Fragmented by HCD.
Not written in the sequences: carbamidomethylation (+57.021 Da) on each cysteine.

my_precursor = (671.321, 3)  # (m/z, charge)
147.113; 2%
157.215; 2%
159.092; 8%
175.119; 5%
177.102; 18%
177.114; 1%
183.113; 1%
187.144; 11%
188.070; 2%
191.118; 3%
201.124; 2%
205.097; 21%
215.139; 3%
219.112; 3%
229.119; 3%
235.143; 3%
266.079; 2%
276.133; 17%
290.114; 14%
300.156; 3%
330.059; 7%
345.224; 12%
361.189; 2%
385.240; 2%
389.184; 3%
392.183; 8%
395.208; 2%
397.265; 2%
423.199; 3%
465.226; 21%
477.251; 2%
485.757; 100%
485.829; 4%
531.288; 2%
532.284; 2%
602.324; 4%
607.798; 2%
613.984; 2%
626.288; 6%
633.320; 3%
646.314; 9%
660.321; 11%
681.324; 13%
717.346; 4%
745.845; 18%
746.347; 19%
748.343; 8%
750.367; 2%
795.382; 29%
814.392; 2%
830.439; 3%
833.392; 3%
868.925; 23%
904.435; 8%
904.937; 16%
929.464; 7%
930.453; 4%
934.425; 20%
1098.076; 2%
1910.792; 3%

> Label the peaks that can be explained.
175.119 → y1
345.224 → y3
531.288 → y5
602.324 → y6
717.346 → y7
485.757 → y9(2+)
607.798 → y11(2+)
681.324 → y12(2+)
745.845 → y13(2+)
795.382 → y14(2+)
868.925 → y15(2+)
904.435 → y16(2+)
205.097 → b2
276.133 → b3
423.199 → b4
477.251 → y9-17(2+)
177.102 → a2
395.208 → a4
191.118 → FA-28 internal
201.124 → VE-28 internal
219.112 → FA internal
229.119 → VE internal
626.288 → PRDAAD internal
746.347 → y13(2+) isotope
904.937 → y16(2+) isotope

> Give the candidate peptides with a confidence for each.
1. GFAFVEFEDPRDAADAVR - high

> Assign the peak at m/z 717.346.
At m/z 717.346 the ion is y7, which denotes the last 7 residues (DAADAVR), charge 1+.

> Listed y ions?
y1, y3, y5, y6, y7, y9, y11, y12, y13, y14, y15 and y16.

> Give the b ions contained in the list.
b2, b3 and b4.

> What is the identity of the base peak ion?
Ion: y9(2+). m/z: 485.757. Corresponds to the last 9 residues (PRDAADAVR), charge 2+.